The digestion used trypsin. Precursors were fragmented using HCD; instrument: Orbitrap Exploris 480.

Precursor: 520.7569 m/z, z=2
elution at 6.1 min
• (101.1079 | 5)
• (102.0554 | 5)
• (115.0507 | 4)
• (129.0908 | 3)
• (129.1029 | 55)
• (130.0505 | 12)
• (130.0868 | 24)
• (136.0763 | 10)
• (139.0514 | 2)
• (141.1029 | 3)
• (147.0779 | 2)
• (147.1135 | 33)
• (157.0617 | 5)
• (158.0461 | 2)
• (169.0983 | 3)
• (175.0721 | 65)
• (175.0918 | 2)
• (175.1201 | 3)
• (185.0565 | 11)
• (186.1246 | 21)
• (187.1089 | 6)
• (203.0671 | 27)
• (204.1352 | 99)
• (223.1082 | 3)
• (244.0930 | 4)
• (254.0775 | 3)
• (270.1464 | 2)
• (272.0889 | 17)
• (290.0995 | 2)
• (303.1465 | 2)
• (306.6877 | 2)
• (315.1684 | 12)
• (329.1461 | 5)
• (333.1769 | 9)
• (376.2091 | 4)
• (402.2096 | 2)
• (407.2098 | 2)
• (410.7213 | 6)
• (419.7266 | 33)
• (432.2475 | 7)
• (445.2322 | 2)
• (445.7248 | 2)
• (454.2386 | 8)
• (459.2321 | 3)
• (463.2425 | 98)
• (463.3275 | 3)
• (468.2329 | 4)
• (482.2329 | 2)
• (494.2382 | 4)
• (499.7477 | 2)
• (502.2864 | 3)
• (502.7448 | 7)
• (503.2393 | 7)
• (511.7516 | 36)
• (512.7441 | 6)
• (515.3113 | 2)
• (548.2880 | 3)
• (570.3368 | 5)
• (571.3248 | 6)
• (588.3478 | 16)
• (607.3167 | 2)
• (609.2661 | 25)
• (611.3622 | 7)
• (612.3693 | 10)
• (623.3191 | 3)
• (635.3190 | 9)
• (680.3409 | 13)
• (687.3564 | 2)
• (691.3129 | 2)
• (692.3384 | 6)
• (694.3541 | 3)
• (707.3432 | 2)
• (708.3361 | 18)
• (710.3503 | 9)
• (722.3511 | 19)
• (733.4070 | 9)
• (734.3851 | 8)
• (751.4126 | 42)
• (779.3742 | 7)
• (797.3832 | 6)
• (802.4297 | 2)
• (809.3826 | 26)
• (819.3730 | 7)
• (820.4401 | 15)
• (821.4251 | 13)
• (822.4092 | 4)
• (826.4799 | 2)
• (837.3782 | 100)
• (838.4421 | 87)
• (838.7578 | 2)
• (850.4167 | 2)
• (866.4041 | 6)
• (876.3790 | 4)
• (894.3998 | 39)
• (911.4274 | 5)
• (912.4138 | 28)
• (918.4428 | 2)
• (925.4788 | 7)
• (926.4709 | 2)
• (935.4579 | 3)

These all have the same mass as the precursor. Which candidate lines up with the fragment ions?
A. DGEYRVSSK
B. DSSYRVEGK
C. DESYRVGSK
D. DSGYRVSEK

(B)

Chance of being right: 99%
Matched peaks:
837.38  b7
204.14  y2
463.24  y8++
838.44  y7
175.07  a2
129.10  y1-H2O
751.41  y6
894.40  b8
511.75  precursor-H2O++
147.11  y1
419.73  y7++
203.07  b2
809.38  a7
609.27  b5
130.09  y1-NH3
186.12  y2-H2O
708.34  b6
272.09  b3-H2O
588.35  y5
820.44  y7-H2O
680.34  a6
821.43  y7-NH3
315.17  y3-H2O
185.06  b2-H2O
136.08  Y immonium
733.41  y6-H2O
333.18  y3
454.24  y8-H2O++
734.39  y6-NH3
819.37  b7-H2O
432.25  y4
925.48  y8
187.11  y2-NH3
410.72  y7-H2O++
571.32  y5-NH3
866.40  a8
101.11  K immonium
102.06  E immonium
570.34  y5-H2O
376.21  y6++
494.24  internal SSYR
548.29  internal YRVE
290.10  b3
691.31  b6-NH3